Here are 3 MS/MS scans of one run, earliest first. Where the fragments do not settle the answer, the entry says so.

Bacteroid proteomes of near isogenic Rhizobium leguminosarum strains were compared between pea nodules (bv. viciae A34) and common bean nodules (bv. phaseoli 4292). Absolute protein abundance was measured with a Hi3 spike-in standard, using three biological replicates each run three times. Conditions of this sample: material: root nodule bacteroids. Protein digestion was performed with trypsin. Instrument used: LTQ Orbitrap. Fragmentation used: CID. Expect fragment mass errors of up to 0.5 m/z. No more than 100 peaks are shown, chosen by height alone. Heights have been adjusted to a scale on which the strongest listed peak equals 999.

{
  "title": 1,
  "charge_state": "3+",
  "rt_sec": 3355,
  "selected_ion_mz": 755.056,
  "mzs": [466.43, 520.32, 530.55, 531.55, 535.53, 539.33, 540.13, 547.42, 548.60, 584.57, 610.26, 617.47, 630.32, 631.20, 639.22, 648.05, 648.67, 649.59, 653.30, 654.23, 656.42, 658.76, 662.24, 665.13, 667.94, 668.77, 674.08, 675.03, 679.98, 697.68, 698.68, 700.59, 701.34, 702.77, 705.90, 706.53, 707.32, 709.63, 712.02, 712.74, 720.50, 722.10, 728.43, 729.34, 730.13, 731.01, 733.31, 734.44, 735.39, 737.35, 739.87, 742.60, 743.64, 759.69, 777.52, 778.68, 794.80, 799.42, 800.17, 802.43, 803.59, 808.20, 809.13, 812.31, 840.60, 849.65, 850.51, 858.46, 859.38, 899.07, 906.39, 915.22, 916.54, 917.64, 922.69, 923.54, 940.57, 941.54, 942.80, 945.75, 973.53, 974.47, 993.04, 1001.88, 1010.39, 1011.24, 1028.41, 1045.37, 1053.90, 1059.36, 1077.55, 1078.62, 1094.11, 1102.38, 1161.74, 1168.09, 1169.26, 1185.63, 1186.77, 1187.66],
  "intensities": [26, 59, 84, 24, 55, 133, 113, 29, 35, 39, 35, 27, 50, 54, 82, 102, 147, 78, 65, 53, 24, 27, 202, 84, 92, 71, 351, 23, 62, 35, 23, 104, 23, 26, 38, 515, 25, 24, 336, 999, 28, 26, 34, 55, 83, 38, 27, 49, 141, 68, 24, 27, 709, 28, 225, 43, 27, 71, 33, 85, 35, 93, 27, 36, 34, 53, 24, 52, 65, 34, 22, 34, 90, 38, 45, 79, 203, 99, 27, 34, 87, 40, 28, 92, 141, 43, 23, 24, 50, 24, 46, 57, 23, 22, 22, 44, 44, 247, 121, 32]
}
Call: RLFLSANNGPDHYETFRPK as its M+1 isotope
Reliability: high, 95%
Other contenders: n/a
Modified residues: none; Molecular formula: C102H152N30O29; Calculated mass: 2261.1341 Da; Cleavages seen: 10 of 18; From protein: Alkaline phosphatase (E0H31_11360, A0A8G2J233); Residues: 480-498; Measured neutral mass: 2262.146 Da (M+1 peak); Residues whose order the peaks leave open: R1-S5, A6-N7, P10-D11, F16-R17, P18-K19
Ions assigned: 539.33 is y8²⁺ or b14³⁺ | 547.42 is y4 | 617.47 is b5 | 662.24 is b12²⁺ | 665.13 is y17³⁺ or y11-H2O²⁺ | 674.08 is y11²⁺ | 743.64 is b13²⁺ | 777.52 is y6 | 778.68 is y6+i | 802.43 is b7 | 803.59 is b7+i | 808.20 is b14²⁺ | 916.54 is b8 | 917.64 is b8+i | 940.57 is y7 | 941.54 is y7+i | 973.53 is b9 | 974.47 is b9+i | 1010.39 is b17²⁺ | 1077.55 is y8 | 1185.63 is b11 | 1186.77 is b11+i

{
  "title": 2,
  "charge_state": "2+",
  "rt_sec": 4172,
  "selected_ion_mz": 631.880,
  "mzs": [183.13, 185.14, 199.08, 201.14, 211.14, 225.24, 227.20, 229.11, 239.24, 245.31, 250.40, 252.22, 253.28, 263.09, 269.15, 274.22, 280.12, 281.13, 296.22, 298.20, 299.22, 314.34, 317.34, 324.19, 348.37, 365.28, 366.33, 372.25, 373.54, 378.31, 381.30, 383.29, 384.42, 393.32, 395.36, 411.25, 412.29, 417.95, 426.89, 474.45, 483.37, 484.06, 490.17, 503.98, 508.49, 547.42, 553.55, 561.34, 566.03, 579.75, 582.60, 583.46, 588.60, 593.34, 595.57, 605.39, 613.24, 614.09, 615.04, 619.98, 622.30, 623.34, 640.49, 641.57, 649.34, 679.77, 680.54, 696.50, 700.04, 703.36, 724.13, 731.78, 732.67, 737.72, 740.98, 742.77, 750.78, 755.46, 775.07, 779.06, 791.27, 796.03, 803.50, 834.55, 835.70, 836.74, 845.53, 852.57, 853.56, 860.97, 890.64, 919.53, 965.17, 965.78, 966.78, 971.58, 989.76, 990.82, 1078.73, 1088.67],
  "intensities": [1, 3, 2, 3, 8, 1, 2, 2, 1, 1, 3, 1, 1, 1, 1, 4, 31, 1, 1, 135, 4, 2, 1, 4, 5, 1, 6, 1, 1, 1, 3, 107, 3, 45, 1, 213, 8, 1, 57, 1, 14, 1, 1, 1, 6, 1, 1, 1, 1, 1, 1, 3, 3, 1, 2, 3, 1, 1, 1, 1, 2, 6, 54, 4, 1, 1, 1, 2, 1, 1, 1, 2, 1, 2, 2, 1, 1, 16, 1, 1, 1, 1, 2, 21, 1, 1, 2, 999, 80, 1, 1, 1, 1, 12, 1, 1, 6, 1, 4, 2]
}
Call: SPLIPN[+0.9840]GPLVVR
Reliability: high, 90%
Other contenders: n/a
Modified residues: deamidation on N6; Molecular formula: C58H99N15O16; Calculated mass: 1261.7394 Da; Cleavages seen: 3 of 11; Measured neutral mass: 1261.745 Da; Residues whose order the peaks leave open: S1-L3, P5-N6, G7-R12
Ions assigned: 280.12 is b3-H2O | 298.20 is b3 | 383.29 is a4 | 393.32 is b4-H2O | 411.25 is b4 | 412.29 is b4+i | 426.89 is y8²⁺ | 640.49 is y6 | 641.57 is y6+i | 834.55 is y8-H2O | 835.70 is y8-H2O+i | 852.57 is y8 | 853.56 is y8+i

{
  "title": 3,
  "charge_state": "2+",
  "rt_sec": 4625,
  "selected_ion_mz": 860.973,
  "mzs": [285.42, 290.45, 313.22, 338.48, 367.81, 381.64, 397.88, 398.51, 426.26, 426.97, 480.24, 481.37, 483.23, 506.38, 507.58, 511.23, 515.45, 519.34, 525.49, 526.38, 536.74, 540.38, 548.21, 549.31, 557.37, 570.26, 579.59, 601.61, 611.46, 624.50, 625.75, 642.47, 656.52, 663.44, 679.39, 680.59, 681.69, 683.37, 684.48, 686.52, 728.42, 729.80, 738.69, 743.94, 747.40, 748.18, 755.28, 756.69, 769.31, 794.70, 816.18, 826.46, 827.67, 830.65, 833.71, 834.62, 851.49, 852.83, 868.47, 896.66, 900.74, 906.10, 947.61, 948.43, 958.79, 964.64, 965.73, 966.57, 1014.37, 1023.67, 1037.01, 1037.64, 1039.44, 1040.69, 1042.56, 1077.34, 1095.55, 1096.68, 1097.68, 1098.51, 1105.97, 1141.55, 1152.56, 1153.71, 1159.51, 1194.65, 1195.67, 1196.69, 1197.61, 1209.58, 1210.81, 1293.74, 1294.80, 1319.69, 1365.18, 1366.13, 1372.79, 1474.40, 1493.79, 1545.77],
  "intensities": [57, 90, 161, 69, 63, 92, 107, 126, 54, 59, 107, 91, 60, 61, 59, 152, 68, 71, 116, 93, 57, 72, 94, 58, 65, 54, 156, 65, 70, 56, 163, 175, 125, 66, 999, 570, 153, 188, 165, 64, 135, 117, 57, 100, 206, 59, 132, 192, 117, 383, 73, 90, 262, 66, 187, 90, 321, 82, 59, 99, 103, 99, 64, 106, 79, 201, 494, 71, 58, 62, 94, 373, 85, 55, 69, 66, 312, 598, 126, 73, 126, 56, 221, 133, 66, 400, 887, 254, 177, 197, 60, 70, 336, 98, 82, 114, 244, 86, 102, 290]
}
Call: ILGAAVVMIGDFN[+0.9840]KDR as its M+1 isotope
Reliability: moderate, 75%
Other contenders: ILGAAVVMIGDFNKDR as its M+2 isotope - very low, 15%
The 1 Da shift has two readings: isotope or deamidation.
From protein: Formaldehyde dehydrogenase, glutathione-independent (fdhA, A0A8I2KJY1); Residues: 208-223; Measured neutral mass: 1719.931 Da (M+1 peak)
Ions assigned, taking the likeliest candidate: 290.45 is y2 | 398.51 is a5 | 426.26 is b5 | 515.45 is y4-H2O | 525.49 is b6 | 624.50 is b7 | 663.44 is y5-NH3 | 851.49 is parent-H2O²⁺ | 947.61 is y8-H2O | 965.73 is y8 | 966.57 is y8+i | 1040.69 is b11 | 1096.68 is y9 | 1097.68 is y9+i | 1195.67 is y10 | 1196.69 is y10+i | 1294.80 is y11 | 1493.79 is y14 | 1545.77 is b15